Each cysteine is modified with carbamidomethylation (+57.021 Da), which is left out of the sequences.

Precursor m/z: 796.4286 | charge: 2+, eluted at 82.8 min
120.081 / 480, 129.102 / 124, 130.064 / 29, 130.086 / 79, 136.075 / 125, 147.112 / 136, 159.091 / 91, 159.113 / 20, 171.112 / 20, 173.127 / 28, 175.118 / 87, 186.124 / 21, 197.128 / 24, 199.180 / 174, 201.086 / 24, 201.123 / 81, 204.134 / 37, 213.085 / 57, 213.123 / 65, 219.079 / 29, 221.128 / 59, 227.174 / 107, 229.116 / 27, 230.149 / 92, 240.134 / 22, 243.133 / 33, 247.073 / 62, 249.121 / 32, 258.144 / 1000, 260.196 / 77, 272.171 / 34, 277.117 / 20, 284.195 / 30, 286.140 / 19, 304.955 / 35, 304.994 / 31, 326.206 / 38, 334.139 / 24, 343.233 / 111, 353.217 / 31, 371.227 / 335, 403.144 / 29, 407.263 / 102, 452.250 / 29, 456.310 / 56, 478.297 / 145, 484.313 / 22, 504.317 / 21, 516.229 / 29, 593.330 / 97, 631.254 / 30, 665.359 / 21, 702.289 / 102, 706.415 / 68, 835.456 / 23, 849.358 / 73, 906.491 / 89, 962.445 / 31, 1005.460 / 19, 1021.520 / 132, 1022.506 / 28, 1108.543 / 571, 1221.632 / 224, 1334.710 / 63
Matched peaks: 258.144 (b3); 1108.543 (y10); 120.081 (F immonium); 371.227 (b4); 1221.632 (y11); 199.180 (IL-CO internal); 478.297 (y4); 147.112 (y1); 1021.520 (y9); 129.102 (y1-H2O); 343.233 (a4); 227.174 (IL internal); 407.263 (y3); 593.330 (y5); 230.149 (a3); 906.491 (y8); 201.123 (IS internal); 130.086 (y1-NH3); 260.196 (y2); 706.415 (y6); 1334.710 (y12); 243.133 (EL internal); 353.217 (b4-H2O); 284.195 (GIL internal); 403.144 (SDAE internal); 173.127 (IS-CO internal); 229.116 (LD internal); 334.139 (DAF internal); 201.086 (AE internal); 835.456 (y7); 484.313 (b5); 240.134 (b3-H2O); 171.112 (GI internal)
ID: SGILISDAELDAFLK (0.99)
PTMs: none
Calculated monoisotopic mass: 1590.8505 Da
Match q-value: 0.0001
Species: Mus musculus
Measured neutral mass: 1590.843 Da

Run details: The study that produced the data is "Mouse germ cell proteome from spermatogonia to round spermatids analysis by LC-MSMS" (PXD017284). Organism of origin: Mus musculus. Digested with trypsin. MS2 spectra: HCD, acquired on Q Exactive HF.